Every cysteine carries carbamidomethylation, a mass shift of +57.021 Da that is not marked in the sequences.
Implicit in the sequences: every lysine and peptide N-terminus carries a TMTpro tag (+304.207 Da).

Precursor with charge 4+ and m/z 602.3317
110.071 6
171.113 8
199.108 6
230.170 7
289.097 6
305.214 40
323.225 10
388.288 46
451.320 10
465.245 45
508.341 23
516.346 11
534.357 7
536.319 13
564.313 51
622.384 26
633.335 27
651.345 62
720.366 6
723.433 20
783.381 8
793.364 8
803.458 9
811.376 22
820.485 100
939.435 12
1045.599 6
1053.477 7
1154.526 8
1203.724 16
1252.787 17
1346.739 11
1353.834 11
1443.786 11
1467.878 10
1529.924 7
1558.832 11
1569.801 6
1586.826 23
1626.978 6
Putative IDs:
#1 CVSCQNTKPTNGK: high, 99%
Precursor error: +0.0 ppm
Cleavages seen: 12 of 12
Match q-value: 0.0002
Protein match: E3 SUMO-protein ligase RanBP2 (Ranbp2, A0A8I5YC36)
Location: 1366-1378
Taxon: Rattus norvegicus
Measured neutral mass: 2405.298 Da
Assignments: 171.113 [int PT-CO] | 199.108 [int PT] | 289.097 [int CQ] | 305.214 [cleaved tag] | 451.320 [y1] | 465.245 [b1] | 508.341 [y2] | 516.346 [int TK-H2O] | 534.357 [int TK] | 536.319 [a2] | 564.313 [b2] | 622.384 [y3] | 633.335 [b3-H2O] | 651.345 [b3] | 723.433 [y4] | 783.381 [a4] | 793.364 [b4-H2O] | 803.458 [y5-NH3] | 811.376 [b4] | 820.485 [y5] | 939.435 [b5] | 1053.477 [b6] | 1154.526 [b7] | 1252.787 [y6] | 1353.834 [y7] | 1467.878 [y8] | 1558.832 [a8] | 1569.801 [b8-NH3] | 1586.826 [b8]

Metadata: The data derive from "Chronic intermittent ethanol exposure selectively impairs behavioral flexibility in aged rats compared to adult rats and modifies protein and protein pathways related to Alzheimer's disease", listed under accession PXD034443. The specimen is from Rattus norvegicus. Recorded for this sample: material: hippocampus; time: aged (70 weeks old at start); tmt mix: ethanol gavage and water gavage rats; fraction: 12. The protein sample was treated with trypsin for digestion. The peptides were measured on Q Exactive HF.